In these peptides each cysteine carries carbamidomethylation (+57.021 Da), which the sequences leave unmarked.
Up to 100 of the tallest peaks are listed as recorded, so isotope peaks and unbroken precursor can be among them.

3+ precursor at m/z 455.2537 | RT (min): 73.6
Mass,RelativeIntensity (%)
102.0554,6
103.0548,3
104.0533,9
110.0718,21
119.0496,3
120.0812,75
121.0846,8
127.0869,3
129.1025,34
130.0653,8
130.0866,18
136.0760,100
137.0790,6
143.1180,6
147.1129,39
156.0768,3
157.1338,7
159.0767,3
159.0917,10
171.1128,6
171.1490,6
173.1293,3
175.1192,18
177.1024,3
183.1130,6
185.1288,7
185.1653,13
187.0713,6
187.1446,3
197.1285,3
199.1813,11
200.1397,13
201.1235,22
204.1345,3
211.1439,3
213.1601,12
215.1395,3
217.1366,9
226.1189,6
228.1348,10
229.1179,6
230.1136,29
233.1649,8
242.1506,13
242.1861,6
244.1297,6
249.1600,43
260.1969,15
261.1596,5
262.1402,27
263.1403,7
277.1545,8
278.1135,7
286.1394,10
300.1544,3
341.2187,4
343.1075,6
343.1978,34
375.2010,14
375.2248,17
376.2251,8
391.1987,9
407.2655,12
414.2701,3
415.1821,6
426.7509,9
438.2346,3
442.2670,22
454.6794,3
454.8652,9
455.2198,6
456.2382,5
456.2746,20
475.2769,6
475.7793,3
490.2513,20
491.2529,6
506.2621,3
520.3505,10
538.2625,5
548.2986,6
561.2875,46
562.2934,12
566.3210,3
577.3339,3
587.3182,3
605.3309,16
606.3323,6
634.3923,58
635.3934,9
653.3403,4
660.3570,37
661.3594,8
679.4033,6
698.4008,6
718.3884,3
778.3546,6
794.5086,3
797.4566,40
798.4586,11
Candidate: TQLVYVVADLDK
Assignment confidence: secure
Modifications: none; Calculated monoisotopic mass: 1362.7395 Da; Mass error: -0.2 ppm; Share of listed intensity explained: 42%; Source protein: Conserved oligomeric Golgi complex subunit 2 (COG2, Q14746); Position in protein: 511-522; Taxon: Homo sapiens; Observed mass: 1362.739 Da; Order not shown by the fragments: T1-Q2
Peak labels: 147.1129 = y1; 262.1402 = y2; 375.2248 = y3; 490.2513 = y4; 561.2875 = y5; 660.3570 = y6; 230.1136 = b2; 343.1978 = b3; 442.2670 = b4; 605.3309 = b5; 129.1025 = y1-18; 130.0866 = y1-17; 244.1297 = y2-18; 587.3182 = b5-18; 414.2701 = a4; 577.3339 = a5; 286.1394 = internal VAD; 300.1544 = internal ADL; 341.2187 = internal QLV; 376.2251 = internal LVY; 415.1821 = internal ADLD; 136.0760 = imm. Y; 137.0790 = imm. Y isotope; 491.2529 = y4 isotope; 562.2934 = y5 isotope; 606.3323 = b5 isotope; 661.3594 = y6 isotope

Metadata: Sampled organism(s): Homo sapiens. Digestion was done with trypsin. Fragmentation type: HCD.